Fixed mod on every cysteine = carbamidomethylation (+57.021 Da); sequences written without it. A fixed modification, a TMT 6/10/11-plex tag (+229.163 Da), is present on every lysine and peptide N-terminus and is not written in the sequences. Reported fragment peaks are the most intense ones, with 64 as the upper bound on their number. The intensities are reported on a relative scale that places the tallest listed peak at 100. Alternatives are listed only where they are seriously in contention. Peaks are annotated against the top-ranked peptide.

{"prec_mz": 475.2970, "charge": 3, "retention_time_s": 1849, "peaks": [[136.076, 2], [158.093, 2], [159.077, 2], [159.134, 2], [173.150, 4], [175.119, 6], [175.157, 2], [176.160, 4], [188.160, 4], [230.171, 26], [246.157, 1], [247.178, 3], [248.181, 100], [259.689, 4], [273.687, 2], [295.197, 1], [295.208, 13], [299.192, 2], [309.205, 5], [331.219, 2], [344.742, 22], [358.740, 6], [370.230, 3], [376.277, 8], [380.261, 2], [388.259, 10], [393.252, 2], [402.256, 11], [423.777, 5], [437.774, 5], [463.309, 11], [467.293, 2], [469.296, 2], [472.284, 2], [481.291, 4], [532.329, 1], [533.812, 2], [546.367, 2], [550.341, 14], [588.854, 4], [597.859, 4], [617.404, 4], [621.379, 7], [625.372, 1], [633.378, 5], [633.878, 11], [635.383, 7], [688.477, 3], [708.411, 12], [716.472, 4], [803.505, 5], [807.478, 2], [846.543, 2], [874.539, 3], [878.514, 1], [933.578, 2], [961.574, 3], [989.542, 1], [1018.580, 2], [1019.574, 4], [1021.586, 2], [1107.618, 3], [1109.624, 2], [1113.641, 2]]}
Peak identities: y1 +K (376.28), y2 +S (463.31), y3 +S (550.34), y4 +A (621.38), y5 +S (708.41), b2 +KE (716.47), b2(2+) (358.74), b3 +S (803.51), b3(2+) (402.26), b4 +A (874.54), b4(2+) (437.77), b5 +S (961.57), b5(2+) (481.29), y3-18 (532.33), b3-18(2+) (393.25), b5-18(2+) (472.28), a2 (688.48), a4 (846.54), a5 (933.58), parent-18(3+) (469.30), whole tag (230.17)
Likeliest peptide: KESASSK - 0.98
Precursor mass error: +2.9 ppm | Bonds covered: 5 of 6 | Organism: Mus musculus | Precursor neutral mass: 1422.869 Da | Order not fixed by the main ion series: K1-E2

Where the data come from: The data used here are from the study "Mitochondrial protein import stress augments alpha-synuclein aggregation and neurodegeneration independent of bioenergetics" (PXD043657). The analysed material came from Mus musculus. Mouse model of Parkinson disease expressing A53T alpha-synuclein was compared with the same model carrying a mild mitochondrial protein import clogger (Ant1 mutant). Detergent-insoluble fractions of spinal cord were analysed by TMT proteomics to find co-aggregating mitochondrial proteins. The sample: material: spinal cord, Triton X-100 insoluble fraction; extract: 0.5% Triton X-100 insoluble fraction. The digestion used trypsin. What were the spectra measured on? Orbitrap Fusion Lumos.